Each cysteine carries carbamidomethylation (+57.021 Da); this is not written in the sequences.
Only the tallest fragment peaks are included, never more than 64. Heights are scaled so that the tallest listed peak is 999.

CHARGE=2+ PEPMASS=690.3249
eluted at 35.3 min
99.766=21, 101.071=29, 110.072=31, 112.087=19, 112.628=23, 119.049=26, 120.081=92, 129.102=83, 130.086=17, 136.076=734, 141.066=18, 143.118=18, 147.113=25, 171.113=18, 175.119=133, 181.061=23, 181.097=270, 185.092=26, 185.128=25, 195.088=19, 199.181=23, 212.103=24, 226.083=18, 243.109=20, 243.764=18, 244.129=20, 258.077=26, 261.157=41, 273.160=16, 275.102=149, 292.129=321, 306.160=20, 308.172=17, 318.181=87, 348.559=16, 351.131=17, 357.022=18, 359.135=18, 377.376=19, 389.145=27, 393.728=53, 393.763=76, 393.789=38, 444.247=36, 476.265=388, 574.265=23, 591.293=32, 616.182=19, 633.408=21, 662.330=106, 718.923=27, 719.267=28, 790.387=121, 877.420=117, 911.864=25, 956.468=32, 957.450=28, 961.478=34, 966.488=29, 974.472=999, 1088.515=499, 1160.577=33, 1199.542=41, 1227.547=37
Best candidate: YQNPSQADGLMR (99%)
Molecular formula: C57H90N18O20S | Bond coverage: 9 of 11 | Measured neutral mass: 1378.635 Da
Peak identities: imm. Q (101.071), imm. R-NH3 (112.087), imm. Y (136.076), internal GL-CO (143.118), internal GL (171.113), y1 (175.119), internal PS (185.092), internal NP (212.103), internal QN (243.109), b2-NH3 (275.102), b2 (292.129), y2 (306.160), b3-NH3 (389.145), y4 (476.265), y5-NH3 (574.265), y5 (591.293), y6 (662.330), y7 (790.387), y8 (877.420), y9-H2O (956.468), y9-NH3 (957.450), y9 (974.472), y10 (1088.515), y11-NH3 (1199.542)

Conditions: The sample is from Schistosoma mansoni. Sample details: material: esophageal fragment; time: adult, 45 days after mouse infection. Protease used: trypsin.